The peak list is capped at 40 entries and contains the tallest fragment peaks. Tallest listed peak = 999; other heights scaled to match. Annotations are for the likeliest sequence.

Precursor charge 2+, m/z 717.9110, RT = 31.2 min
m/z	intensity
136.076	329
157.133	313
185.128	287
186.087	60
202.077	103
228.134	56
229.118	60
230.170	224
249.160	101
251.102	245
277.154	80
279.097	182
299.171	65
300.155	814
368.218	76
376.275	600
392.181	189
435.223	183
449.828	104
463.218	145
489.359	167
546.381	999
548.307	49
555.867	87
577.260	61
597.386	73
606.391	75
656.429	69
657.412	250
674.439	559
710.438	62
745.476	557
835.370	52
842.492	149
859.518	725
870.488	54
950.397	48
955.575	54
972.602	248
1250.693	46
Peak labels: 546.381 [y3] | 300.155 [b3] | 859.518 [y6] | 376.275 [y1] | 674.439 [y4] | 745.476 [y5] | 136.076 [imm(Y)] | 157.133 [a2] | 185.128 [b2] | 657.412 [y4-NH3] | 972.602 [y7] | 251.102 [int DY-CO] | 230.170 [tag ion] | 392.181 [int LDY] | 435.223 [a4] | 279.097 [int DY] | 489.359 [y2] | 842.492 [y6-NH3] | 463.218 [b4] | 249.160 [int YL-CO] | 277.154 [int YL] | 656.429 [y4-H2O] | 299.171 [int LNA] | 186.087 [int NA] | 229.118 [int LD] | 228.134 [int LN] | 955.575 [y7-NH3] | 1250.693 [y9]
Sequence: ALDYLNAQGLK[TMT6plex]
Match confidence: 99%
PTMs: a TMT 6/10/11-plex tag on K11 | Formula: C62[13C]4H108N15[15N]O19 | Calculated mass: 1433.8081 Da | Share of listed intensity explained: 90% | Backbone bonds with an ion: 9 of 10 | Protein: Rhodanese-like domain-containing protein (EU348_16500, A0A411DQU1) | Protein positions: 67-77 | Residues whose order the peaks leave open: A1-L2

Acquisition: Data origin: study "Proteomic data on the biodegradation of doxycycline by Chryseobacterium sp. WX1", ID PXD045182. Species: Chryseobacterium sp. P567. Experimental condition: strain: WX1; material: cells; time: 24 h; medium: doxycycline degradation medium. Proteins were subjected to digestion with trypsin. Fragmentation was carried out by HCD, with Orbitrap Exploris 480 as the instrument.